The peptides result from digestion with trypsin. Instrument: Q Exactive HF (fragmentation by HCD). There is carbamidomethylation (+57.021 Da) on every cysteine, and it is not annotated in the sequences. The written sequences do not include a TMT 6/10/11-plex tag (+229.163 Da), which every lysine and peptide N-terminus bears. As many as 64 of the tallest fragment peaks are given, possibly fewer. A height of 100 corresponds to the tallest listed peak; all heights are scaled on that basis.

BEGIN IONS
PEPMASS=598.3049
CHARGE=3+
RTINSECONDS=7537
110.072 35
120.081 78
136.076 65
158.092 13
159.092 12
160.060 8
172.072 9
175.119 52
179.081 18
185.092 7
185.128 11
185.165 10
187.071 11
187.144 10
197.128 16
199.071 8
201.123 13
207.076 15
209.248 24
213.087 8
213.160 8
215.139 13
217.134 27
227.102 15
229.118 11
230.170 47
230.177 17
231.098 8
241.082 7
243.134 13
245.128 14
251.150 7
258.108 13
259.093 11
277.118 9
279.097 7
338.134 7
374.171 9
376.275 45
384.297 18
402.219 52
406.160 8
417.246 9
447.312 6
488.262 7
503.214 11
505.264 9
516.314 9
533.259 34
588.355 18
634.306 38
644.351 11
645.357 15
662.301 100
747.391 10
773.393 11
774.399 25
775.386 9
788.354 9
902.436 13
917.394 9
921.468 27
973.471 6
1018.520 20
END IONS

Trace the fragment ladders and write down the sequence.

With m/z 598.3049 and charge 3+, the precursor has a neutral mass of 1791.893 Da.

y ions, from the C-terminus, starting at water plus a proton (19.018):
y1 175.119: +156.101 = R
y3 417.246: +242.127 = a gap (could be E + L/I, in either order)
y4 516.314: +99.068 = V
y5 645.357: +129.043 = E
y6 774.399: +129.042 = E
y7 921.468: +147.069 = F
y8 1018.520: +97.052 = P
Between the last y ion and the whole peptide (MH+): 774.38 = an unread stretch

The b series goes from the N-terminus, and its starting value is a proton (1.007):
b2 402.219: +401.212 = a gap (could be D + G, after taking off the terminal +229.16, in either order)
b3 533.259: +131.040 = M
b4 662.301: +129.042 = E
b5 775.386: +113.085 = L/I

The steps fix [401.212 Da]MELPFEEV[242.127 Da]R, where a mass stands for residues that they leave open. L stands for leucine or isoleucine, which have the same mass.

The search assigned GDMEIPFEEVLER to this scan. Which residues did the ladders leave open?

Gap 401.212 -> (+229.16)-GD (401.211)
Gap 242.127 -> LE (242.127)
Its calculated mass is 1791.892 Da, and the precursor gives 1791.893.

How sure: 99%
Peak identities: 662.30: b4, 120.08: F immonium, 175.12: y1, 402.22: b2, 230.17: tag ion, 634.31: a4, 533.26: b3, 921.47: y7, 774.40: y6, 1018.52: y8, 645.36: y5, 158.09: y1-NH3, 503.21: int PFEE, 747.39: a5, 516.31: y4, 417.25: y3, 374.17: int MEI, 505.26: a3, 775.39: b5, 406.16: int FEE